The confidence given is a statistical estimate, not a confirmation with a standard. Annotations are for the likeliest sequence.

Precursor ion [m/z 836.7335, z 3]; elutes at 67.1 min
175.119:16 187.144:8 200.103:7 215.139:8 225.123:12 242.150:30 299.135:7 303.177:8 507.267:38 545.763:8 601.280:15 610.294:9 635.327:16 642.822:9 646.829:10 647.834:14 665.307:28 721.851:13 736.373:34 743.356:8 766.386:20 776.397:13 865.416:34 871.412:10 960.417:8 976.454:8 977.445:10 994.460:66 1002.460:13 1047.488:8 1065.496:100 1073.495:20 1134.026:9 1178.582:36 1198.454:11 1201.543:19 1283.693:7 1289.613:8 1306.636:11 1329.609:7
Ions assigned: 175.119 (y1 +R); 303.177 (y2 +Q); 507.267 (y4 +GF); 635.327 (y5 +Q); 736.373 (y6 +T); 865.416 (y7 +E); 994.460 (y8 +E); 1065.496 (y9 +A); 1178.582 (y10 +L); 1306.636 (y11 +Q); 242.150 (b2 +LQ); 743.356 (b6); 871.412 (b7 +Q); 1002.460 (b8 +M); 1073.495 (b9 +A); 1201.543 (b10 +Q); 601.280 (b10^2); 1329.609 (b11 +Q); 665.307 (b11^2); 721.851 (b12^2 +L); 976.454 (y8-H2O); 1047.488 (y9-H2O); 1289.613 (y11-NH3); 225.123 (b2-NH3); 200.103 (AQ internal)
Best candidate: LQEDKEQMAQQLAEETQGFQR via the M+1 peak, probable, 90%
PTMs: none
Calculated mass: 2506.1758 Da
Source protein: Plectin (PLEC, Q15149)
Location: 2483-2503
Species: Homo sapiens
Order not shown by the fragments: L1-Q2, E3-E6, G18-F19

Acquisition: The biological source of the sample is Homo sapiens. Sample conditions: strain: A549; material: cells; treatment: TNF-alpha; extract: FLAG-TNF receptor complex pull-down, in-gel digestion; method: SILAC labelling; fraction: 1. Digestion protease: trypsin. Fragmentation technique: HCD.